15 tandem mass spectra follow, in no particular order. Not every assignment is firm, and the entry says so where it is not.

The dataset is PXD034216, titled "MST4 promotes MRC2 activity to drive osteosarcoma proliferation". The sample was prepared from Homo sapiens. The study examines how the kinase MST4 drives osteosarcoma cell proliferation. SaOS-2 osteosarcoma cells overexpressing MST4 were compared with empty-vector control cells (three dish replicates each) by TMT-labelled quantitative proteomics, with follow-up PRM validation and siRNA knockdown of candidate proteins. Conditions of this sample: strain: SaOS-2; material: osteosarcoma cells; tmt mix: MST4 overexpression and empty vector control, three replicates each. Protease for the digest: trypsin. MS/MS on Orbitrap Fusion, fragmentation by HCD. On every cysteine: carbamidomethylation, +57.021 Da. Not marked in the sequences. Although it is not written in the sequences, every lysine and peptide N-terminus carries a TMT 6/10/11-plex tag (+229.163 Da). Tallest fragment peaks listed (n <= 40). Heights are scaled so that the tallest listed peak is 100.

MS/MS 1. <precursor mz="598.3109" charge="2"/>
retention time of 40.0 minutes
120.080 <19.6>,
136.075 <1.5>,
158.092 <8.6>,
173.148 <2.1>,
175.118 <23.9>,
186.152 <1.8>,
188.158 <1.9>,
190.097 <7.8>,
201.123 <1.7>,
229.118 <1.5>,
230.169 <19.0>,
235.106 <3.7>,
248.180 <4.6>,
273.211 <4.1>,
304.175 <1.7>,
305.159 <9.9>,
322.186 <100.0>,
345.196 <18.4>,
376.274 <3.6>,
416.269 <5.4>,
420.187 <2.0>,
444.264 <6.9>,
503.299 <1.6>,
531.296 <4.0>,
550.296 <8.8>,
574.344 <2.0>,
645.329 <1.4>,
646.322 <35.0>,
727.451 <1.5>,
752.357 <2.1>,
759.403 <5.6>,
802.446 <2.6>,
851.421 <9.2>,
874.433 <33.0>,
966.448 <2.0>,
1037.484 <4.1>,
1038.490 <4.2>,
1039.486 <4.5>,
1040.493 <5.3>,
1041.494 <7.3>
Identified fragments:
ion	m/z
y1 +R	175.118
y2 +F	322.186
y4 +LD	550.296
y6 +SD	752.357
y7 +V	851.421
b1 +D	345.196
b2 +V	444.264
b3 +S	531.296
b4 +D	646.322
b5 +L	759.403
b6 +D	874.433
y1-NH3	158.092
y2-H2O	304.175
y2-NH3	305.159
y3-NH3	420.187
a2	416.269
a3	503.299
internal DL-CO	201.123
internal DL	229.118
F immonium	120.080
intact tag	230.169
Top hit: DVSDLDFR 99%

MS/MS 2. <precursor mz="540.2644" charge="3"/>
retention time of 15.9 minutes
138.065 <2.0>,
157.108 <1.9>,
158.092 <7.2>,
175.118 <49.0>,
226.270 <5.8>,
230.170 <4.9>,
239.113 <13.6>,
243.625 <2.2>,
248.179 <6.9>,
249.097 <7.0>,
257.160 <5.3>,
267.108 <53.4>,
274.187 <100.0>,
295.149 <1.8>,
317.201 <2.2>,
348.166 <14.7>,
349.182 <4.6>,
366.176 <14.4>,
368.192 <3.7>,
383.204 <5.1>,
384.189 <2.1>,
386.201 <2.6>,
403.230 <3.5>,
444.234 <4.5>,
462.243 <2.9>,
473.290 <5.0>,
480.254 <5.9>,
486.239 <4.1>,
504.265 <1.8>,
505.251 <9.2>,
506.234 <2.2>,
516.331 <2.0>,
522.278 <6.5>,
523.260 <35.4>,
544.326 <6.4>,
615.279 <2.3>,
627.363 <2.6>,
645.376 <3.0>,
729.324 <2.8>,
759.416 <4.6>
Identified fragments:
ion	m/z
y1 +R	175.118
y3 +SS	349.182
y4 +H	486.239
y4^2	243.625
y5 +E	615.279
y6 +N	729.324
b1 +S	317.201
b3 +VG	473.290
b4 +A	544.326
b5 +T	645.376
b6 +N	759.416
y1-H2O	157.108
y1-NH3	158.092
b5-H2O	627.363
a4	516.331
intact tag	230.170
Top hit: SVGATNMNEHSSR 99%

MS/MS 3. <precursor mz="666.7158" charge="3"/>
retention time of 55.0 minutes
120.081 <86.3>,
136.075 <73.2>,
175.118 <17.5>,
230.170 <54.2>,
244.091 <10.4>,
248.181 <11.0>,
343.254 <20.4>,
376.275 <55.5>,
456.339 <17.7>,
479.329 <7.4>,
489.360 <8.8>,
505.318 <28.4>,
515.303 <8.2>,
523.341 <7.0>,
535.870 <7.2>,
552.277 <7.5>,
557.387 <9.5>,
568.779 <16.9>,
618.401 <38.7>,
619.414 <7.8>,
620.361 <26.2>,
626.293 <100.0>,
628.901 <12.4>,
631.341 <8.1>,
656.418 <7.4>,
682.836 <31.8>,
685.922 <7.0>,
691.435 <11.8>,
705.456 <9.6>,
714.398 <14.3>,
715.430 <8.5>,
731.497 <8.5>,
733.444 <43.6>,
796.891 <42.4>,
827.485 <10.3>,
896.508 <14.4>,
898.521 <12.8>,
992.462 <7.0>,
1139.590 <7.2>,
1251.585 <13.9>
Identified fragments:
ion	m/z
y1 +K	376.275
y2 +E	505.318
y3 +L	618.401
b4	620.361
b5 +L	733.444
b6 +Y	896.508
b8 +QD	1139.590
b5-H2O	715.430
internal QD	244.091
F immonium	120.081
Y immonium	136.075
intact tag	230.170
Top hit: VFGSLYQDQILEK 99%

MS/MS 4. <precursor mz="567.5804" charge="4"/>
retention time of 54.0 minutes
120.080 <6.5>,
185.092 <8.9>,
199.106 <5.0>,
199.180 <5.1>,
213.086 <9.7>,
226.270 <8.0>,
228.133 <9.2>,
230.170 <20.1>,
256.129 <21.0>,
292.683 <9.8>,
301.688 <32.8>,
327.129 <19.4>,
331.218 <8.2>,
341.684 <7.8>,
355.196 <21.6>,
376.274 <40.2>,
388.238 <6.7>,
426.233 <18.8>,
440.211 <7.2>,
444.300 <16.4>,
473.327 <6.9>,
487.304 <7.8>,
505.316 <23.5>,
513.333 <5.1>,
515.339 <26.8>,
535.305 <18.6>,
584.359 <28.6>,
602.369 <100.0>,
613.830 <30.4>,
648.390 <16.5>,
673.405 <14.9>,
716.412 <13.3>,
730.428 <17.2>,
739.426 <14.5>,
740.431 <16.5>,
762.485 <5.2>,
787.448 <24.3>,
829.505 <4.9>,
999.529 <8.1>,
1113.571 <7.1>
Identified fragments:
ion	m/z
y1 +K	376.274
y2 +E	505.316
y3^2 +P	301.688
y4 +N	716.412
b1 +T	331.218
b2 +L	444.300
b3 +A	515.339
b4 +S	602.369
b5 +A	673.405
b6 +G	730.428
b7 +G	787.448
b9 +PD	999.529
b10 +N	1113.571
y2-H2O	487.304
y3-H2O^2	292.683
b4-H2O	584.359
internal PD-CO	185.092
internal PD	213.086
internal NL	228.133
internal PDN	327.129
internal PDNL	440.211
intact tag	230.170
Top hit: TLASAGGPDNLVLLNPEK 99%

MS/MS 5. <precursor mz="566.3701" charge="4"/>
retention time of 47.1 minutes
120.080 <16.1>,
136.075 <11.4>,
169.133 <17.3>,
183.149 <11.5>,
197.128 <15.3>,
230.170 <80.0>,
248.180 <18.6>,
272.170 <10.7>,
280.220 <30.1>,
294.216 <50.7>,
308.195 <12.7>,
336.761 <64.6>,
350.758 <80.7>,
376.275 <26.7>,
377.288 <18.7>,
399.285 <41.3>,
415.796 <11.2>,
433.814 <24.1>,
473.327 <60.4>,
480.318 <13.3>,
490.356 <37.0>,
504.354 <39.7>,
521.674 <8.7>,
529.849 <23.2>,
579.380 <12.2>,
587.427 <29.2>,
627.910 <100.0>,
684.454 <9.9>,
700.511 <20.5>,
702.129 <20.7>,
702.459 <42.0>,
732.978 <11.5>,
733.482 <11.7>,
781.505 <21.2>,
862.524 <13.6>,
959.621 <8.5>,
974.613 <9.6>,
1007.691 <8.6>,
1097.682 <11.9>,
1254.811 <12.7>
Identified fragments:
ion	m/z
y1 +K	376.275
y5	862.524
b1 +K	587.427
b1^2	294.216
b2 +L	700.511
b2^2	350.758
F immonium	120.080
intact tag	230.170
Top hit: KLLETKPEFLK 90%

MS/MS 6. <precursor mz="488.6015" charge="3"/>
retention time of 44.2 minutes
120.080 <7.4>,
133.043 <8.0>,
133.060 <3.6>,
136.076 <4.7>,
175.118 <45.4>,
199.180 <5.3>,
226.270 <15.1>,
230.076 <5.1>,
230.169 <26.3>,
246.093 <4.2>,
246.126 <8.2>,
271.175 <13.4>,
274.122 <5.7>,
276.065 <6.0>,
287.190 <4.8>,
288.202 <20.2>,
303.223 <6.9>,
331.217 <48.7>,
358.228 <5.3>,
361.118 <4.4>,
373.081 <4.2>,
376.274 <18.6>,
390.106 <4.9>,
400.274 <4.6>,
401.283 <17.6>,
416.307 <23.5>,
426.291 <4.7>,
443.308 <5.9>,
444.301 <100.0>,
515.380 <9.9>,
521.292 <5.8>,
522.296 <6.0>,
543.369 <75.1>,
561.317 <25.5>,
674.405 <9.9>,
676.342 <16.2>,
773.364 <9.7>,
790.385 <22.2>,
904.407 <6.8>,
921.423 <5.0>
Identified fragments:
ion	m/z
y1 +R	175.118
y2 +I	288.202
y3 +I	401.283
y4 +C	561.317
y5 +D	676.342
y6 +N	790.385
y7 +M	921.423
b1 +T	331.217
b2 +I	444.301
b3 +V	543.369
b4 +M	674.405
y2-NH3	271.175
y6-NH3	773.364
y7-NH3	904.407
b2-H2O	426.291
a1	303.223
a2	416.307
a3	515.380
internal ND	230.076
internal CI-CO	246.126
internal CI	274.122
internal DC	276.065
internal MND	361.118
internal NDC	390.106
C(cam) immonium	133.043
intact tag	230.169
Top hit: TIVMNDCIIR 99%

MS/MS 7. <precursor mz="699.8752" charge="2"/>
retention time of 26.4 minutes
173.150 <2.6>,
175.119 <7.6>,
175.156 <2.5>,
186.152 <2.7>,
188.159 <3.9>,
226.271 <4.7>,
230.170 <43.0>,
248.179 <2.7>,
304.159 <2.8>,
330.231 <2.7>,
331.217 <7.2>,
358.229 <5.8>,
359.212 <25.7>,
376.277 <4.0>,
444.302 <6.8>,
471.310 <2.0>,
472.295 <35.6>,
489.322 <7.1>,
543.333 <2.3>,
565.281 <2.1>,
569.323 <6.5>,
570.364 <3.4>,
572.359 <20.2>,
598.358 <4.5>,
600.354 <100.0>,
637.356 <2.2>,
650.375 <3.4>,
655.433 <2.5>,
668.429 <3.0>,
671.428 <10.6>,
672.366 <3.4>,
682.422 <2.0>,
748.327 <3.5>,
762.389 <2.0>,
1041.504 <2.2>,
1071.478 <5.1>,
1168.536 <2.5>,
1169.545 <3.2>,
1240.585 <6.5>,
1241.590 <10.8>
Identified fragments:
ion	m/z
y1 +K	376.277
y3 +TC	637.356
y6 +FQE	1041.504
b1 +Q	358.229
b4 +FQE	762.389
a1	330.231
intact tag	230.170
Top hit: QFQETCK 80%

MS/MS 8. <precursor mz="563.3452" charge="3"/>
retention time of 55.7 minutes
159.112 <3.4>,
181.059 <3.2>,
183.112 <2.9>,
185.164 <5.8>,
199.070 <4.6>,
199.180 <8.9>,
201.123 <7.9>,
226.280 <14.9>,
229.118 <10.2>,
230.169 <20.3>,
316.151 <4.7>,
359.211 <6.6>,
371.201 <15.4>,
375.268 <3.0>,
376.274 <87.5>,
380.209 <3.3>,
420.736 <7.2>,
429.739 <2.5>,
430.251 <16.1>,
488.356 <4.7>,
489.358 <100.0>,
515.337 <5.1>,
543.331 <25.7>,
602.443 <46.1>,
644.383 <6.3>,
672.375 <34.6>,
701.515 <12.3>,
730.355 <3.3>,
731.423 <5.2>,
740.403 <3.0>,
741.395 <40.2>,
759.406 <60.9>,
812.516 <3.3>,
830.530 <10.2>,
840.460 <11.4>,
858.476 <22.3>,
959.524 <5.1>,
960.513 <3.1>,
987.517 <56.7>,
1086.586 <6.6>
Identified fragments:
ion	m/z
y1 +K	376.274
y2 +I	489.358
y3 +L	602.443
y4 +V	701.515
b1 +E	359.211
b2 +A	430.251
b3 +L	543.331
b4 +E	672.375
b5 +S	759.406
b6 +V	858.476
b7 +E	987.517
b8 +V	1086.586
b5-H2O	741.395
b6-H2O	840.460
a3	515.337
a4	644.383
a7	959.524
internal VE-CO	201.123
internal VE	229.118
internal ESV	316.151
intact tag	230.169
Top hit: EALESVEVLIK 99%

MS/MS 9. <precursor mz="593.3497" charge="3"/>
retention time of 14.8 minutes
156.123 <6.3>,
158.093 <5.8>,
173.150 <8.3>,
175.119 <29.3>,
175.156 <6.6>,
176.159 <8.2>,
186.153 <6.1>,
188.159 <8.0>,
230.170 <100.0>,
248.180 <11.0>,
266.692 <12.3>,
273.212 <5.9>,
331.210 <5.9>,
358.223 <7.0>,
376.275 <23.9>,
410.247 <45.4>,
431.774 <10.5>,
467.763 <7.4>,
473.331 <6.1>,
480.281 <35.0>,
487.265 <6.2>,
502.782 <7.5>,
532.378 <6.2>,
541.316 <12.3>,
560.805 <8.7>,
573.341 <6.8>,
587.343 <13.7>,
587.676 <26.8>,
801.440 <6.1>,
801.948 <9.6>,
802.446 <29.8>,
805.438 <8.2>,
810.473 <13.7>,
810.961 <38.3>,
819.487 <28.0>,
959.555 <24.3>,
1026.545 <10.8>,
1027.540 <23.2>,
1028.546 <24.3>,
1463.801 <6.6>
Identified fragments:
ion	m/z
y1 +R	175.119
y2 +K	532.378
y2^2	266.692
y3^2 +E	331.210
y5 +GT	819.487
y5^2	410.247
y6^2 +D	467.763
b1 +Q	358.223
b2 +E	487.265
b4 +KD	959.555
b4^2	480.281
y1-NH3	158.093
precursor-H2O^3	587.343
precursor-NH3^3	587.676
intact tag	230.170
Top hit: QEKDGTEKR 99%

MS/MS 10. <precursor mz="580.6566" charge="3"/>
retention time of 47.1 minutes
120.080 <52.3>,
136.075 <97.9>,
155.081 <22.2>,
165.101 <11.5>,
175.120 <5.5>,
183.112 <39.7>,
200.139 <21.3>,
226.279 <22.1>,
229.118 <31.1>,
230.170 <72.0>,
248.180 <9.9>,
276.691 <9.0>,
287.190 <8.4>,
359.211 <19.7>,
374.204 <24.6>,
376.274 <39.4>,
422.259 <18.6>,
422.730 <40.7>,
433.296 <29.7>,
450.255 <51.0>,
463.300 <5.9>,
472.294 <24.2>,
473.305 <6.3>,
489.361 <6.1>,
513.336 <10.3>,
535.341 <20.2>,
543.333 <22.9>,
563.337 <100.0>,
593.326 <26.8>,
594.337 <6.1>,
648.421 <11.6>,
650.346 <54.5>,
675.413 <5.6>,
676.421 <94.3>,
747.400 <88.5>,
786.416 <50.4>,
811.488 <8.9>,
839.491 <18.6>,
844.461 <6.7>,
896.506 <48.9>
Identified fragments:
ion	m/z
y1 +K	376.274
y2 +G	433.296
y3 +C	593.326
y4 +G	650.346
y5 +P	747.400
y5^2	374.204
y6^2 +P	422.730
b1 +G	287.190
b2 +Y	450.255
b3 +L	563.337
b4 +L	676.421
b5 +Y	839.491
b6 +G	896.506
a2	422.259
a3	535.341
a5	811.488
internal GP	155.081
Y immonium	136.075
intact tag	230.170
Top hit: GYLLYGPPGCGK 99%

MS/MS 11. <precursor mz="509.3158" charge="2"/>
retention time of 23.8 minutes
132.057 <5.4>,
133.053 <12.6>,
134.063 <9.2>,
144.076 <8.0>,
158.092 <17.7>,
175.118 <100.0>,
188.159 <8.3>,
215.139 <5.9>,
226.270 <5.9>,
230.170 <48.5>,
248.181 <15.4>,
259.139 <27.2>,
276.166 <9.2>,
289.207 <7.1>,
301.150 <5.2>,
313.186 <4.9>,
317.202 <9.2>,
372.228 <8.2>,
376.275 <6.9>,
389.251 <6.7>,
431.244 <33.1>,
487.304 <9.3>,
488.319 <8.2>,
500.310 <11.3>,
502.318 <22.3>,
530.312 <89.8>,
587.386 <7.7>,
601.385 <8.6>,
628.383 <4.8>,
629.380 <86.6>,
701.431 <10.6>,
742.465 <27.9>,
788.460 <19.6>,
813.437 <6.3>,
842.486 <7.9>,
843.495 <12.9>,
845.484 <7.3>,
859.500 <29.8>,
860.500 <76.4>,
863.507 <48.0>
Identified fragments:
ion	m/z
y1 +R	175.118
y2 +T	276.166
y3 +I	389.251
y4 +V	488.319
y5 +V	587.386
y6 +N	701.431
b1 +S	317.202
b2 +N	431.244
b3 +V	530.312
b4 +V	629.380
b5 +I	742.465
y1-NH3	158.092
y2-NH3	259.139
y3-NH3	372.228
a1	289.207
a3	502.318
a4	601.385
precursor-H2O^2	500.310
internal IT	215.139
internal NVV	313.186
intact tag	230.170
Top hit: SNVVITR 99%

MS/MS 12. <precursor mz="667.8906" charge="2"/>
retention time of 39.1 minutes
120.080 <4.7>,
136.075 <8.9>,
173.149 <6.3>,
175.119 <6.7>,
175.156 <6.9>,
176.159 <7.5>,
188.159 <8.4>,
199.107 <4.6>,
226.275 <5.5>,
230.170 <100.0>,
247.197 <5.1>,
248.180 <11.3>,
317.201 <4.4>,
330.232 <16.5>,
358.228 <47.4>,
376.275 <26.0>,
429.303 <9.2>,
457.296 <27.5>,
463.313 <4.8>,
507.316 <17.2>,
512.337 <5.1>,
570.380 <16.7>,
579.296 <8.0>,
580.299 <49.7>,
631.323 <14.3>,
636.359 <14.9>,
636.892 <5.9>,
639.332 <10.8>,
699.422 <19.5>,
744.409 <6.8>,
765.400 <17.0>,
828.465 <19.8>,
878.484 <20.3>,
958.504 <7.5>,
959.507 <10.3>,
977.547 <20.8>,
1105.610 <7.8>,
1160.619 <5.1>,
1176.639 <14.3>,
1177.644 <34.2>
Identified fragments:
ion	m/z
y1 +K	376.275
y2 +M	507.316
y3 +E	636.359
y4 +E	765.400
y5 +L	878.484
y6 +V	977.547
b1 +Q	358.228
b2 +V	457.296
b3 +L	570.380
b4 +E	699.422
b5 +E	828.465
b6 +M	959.507
a1	330.232
a2	429.303
intact tag	230.170
Top hit: QVLEEMK 99%

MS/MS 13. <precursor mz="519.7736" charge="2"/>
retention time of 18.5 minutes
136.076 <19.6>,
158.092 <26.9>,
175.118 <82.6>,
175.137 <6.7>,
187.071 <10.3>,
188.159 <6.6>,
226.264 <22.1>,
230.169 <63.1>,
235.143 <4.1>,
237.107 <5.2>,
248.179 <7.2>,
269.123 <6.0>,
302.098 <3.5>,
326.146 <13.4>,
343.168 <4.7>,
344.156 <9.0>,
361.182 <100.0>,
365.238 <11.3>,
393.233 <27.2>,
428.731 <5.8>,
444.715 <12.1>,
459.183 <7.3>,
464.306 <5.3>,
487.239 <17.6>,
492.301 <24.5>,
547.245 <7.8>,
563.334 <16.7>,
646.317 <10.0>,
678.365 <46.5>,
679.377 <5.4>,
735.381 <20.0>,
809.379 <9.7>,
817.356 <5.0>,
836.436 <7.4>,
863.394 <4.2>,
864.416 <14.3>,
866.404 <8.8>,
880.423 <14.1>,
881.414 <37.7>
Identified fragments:
ion	m/z
y1 +R	175.118
y3 +GE	361.182
y5 +AD	547.245
y6 +V	646.317
b1 +Y	393.233
b2 +V	492.301
b3 +A	563.334
b4 +D	678.365
b5 +G	735.381
y1-NH3	158.092
y3-H2O	343.168
y3-NH3	344.156
y4-NH3	459.183
a1	365.238
a2	464.306
internal AD	187.071
internal DGE	302.098
Y immonium	136.076
intact tag	230.169
Top hit: YVADGER 99%

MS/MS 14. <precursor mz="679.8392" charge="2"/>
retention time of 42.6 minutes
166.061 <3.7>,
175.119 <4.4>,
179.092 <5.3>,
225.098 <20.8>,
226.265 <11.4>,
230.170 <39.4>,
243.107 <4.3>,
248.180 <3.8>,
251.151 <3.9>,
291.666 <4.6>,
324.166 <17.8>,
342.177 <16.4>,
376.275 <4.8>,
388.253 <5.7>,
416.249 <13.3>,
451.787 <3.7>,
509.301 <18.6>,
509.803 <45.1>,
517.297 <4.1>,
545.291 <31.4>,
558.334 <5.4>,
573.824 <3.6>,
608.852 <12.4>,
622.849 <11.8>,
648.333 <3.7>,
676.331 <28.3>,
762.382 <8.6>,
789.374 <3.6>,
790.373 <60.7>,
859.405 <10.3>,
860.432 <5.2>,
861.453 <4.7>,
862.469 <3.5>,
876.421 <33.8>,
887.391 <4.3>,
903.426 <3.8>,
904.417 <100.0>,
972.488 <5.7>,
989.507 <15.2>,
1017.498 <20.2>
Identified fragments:
ion	m/z
y3 +HSV	342.177
b1 +W	416.249
b2 +E	545.291
b3 +M	676.331
b4 +N	790.373
b5 +N	904.417
b6 +I	1017.498
y3-H2O	324.166
b5-NH3	887.391
a1	388.253
a2	517.297
a3	648.333
a4	762.382
a5	876.421
a6	989.507
internal HS	225.098
internal IH	251.151
intact tag	230.170
Top hit: WEMNNIHSV 99%

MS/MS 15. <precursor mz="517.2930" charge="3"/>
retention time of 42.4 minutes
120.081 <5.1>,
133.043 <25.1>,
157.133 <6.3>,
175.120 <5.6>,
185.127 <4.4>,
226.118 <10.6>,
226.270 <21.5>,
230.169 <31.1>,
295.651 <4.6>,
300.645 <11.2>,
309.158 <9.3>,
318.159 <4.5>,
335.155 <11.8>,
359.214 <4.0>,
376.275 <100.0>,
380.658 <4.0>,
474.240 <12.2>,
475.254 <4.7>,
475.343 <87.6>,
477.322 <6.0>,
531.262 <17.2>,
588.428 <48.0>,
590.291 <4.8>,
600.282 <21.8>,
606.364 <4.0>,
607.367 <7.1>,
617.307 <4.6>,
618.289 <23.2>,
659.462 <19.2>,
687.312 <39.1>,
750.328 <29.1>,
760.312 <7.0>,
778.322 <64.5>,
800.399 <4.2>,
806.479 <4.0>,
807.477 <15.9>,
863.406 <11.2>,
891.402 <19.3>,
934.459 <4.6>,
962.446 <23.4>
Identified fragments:
ion	m/z
y1 +K	376.275
y2 +V	475.343
y3 +L	588.428
y4 +A	659.462
b1 +E	359.214
b2 +D	474.240
b3 +G	531.262
b4 +S	618.289
b5 +C	778.322
b6 +L	891.402
b7 +A	962.446
b4-H2O	600.282
b5-H2O	760.312
a5	750.328
a6	863.406
internal LA-CO	157.133
internal LA	185.127
C(cam) immonium	133.043
intact tag	230.169
Top hit: EDGSCLALVK 99%